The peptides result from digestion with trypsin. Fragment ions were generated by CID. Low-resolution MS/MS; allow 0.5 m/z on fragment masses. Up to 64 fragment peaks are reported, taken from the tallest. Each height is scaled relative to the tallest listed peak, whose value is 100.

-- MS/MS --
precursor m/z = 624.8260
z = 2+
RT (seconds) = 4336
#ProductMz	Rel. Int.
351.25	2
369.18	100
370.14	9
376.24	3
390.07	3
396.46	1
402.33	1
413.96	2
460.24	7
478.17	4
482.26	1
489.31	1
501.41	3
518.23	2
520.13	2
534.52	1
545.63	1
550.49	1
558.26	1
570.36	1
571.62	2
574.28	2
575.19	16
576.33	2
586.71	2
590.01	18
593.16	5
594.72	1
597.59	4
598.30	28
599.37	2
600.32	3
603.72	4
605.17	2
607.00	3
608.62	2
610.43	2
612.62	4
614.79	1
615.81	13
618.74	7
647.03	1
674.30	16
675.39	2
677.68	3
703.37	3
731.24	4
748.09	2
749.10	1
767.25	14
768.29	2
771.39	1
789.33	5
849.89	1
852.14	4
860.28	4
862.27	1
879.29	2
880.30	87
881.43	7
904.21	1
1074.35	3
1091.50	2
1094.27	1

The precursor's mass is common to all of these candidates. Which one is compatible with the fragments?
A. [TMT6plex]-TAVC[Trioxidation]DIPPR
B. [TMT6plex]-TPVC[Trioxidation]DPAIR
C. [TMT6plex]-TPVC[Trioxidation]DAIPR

A, namely [TMT6plex]-TAVC[Trioxidation]DIPPR. A count of matched b and y ions gives 9 for A, 2 for B and 2 for C.

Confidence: fairly high
Peak identities:
369.18 y3
370.14 y3 M+1
501.41 b3
615.81 parent-18^2
731.24 y6-17
767.25 b5
768.29 b5 M+1
880.30 b6
881.43 b6 M+1
1074.35 b8